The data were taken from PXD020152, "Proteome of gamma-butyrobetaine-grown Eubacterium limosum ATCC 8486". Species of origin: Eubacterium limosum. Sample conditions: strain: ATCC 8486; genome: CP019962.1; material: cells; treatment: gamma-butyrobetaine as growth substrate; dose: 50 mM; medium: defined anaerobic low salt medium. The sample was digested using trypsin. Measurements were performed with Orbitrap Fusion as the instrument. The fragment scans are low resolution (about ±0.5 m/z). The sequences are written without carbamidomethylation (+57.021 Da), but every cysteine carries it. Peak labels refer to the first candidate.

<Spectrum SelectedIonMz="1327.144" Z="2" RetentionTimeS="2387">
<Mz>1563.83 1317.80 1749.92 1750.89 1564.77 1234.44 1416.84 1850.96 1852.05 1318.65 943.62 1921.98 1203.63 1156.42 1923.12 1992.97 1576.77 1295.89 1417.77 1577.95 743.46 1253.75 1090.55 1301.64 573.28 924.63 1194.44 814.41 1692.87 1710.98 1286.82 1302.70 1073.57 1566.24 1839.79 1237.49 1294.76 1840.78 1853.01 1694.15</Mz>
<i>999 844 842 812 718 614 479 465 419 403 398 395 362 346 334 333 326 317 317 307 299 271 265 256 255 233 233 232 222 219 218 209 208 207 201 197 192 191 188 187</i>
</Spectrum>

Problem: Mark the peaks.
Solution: 573.28 is y5; 743.46 is y7 +GI; 814.41 is y8 +A; 943.62 is y9 +E; 1203.63 is y11 +M(ox)I; 1317.80 is y12 +N; 1416.84 is y13 +V; 1563.83 is y14 +F; 1692.87 is y15 +E; 1749.92 is y16 +G; 1850.96 is y17 +T; 1921.98 is y18 +A; 1992.97 is y19 +A; 1156.42 is y22^2 +GFN; 1234.44 is y24^2 +GV; 1090.55 is b12; 1237.49 is b13 +F; 1710.98 is b17; 1839.79 is b18 +E; 1073.57 is b12-NH3; 1417.77 is y13 M+1; 1564.77 is y14 M+1; 1750.89 is y16 M+1; 1840.78 is b18 M+1; 1852.05 is y17 M+1; 1923.12 is y18 M+1

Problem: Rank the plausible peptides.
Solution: DAGVGFNAATGEFVNM(ox)IEAGIIDPTK
Probability: 99%

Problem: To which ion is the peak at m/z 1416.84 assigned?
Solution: m/z 1416.84 represents y13, namely the last 13 residues (VNMIEAGIIDPTK), charge 1+.

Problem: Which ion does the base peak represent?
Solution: That's y14 at m/z 1563.83, in other words the last 14 residues (FVNMIEAGIIDPTK), charge 1+.